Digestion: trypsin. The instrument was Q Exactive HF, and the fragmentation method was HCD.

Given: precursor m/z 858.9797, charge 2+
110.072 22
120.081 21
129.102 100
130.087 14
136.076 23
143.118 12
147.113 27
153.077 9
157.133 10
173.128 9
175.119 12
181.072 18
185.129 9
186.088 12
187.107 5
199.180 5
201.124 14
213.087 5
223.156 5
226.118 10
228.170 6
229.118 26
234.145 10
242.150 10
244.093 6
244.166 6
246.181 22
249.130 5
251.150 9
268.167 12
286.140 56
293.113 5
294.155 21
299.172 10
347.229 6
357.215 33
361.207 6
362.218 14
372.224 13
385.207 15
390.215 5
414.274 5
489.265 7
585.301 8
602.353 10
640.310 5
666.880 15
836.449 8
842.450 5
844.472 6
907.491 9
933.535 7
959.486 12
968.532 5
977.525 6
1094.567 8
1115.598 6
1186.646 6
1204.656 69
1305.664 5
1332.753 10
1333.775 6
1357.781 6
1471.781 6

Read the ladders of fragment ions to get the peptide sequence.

Charge 2+ and m/z 858.9797 put the neutral mass of the precursor at 1715.945 Da.

Here is the y series, read from the C-terminus and starting from water plus a proton (19.018):
y1 147.113: +128.095 = K
y2 246.181: +99.068 = V
y3 361.207: +115.026 = D
y4 489.265: +128.058 = Q
y5 602.353: +113.088 = L/I
y7 836.449: +234.096 = a gap, perhaps A + Y, or F + S, or H + P
y8 907.491: +71.042 = A
y 1204.656: +297.165 = a gap of unknown composition
y 1332.753: +128.097 = K
Spacing between the final y ion and MH+: 384.20 = a gap of unknown composition

With a proton (1.007) as the starting point, the b ladder from the N-terminus reads:
b2 229.118: +228.111 = a gap, perhaps D + L/I, or E + V, or M + P
b3 286.140: +57.022 = G
b4 385.207: +99.067 = V
b 968.532: +583.325 = a gap of unknown composition
b 1115.598: +147.066 = F
b 1471.781: +356.183 = a gap of unknown composition
From the final b ion to the full peptide (MH+, water subtracted): 227.16 = a gap, perhaps K + V

b 968.532 plus y 836.449 differs from the neutral mass plus two protons by 87.02 = S

Together the steps give <gap 228.111>GVK<gap 297.165>ASFLQDVK, with each open stretch written as its mass. L is written for L/I.

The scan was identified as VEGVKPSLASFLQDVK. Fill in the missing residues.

228.111 Da is VE, whose residues add up to 228.111.
297.165 Da is PSL, whose residues add up to 297.169.
Its calculated mass is 1715.946 Da, and the precursor gives 1715.945.

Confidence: 99%
Peak labels:
* 120.08 = imm F
* 129.10 = y1-18
* 130.09 = y1-17
* 147.11 = y1
* 157.13 = internal LA-28
* 185.13 = internal LA
* 201.12 = a2
* 228.17 = y2-18
* 229.12 = b2
* 242.15 = internal LQ
* 244.09 = internal QD
* 246.18 = y2
* 286.14 = b3
* 357.22 = a4
* 361.21 = y3
* 385.21 = b4
* 489.27 = y4
* 602.35 = y5
* 666.88 = y12(2+)
* 836.45 = y7
* 907.49 = y8
* 968.53 = b10
* 1115.60 = b11
* 1186.65 = y11-18
* 1204.66 = y11
* 1332.75 = y12
* 1471.78 = b14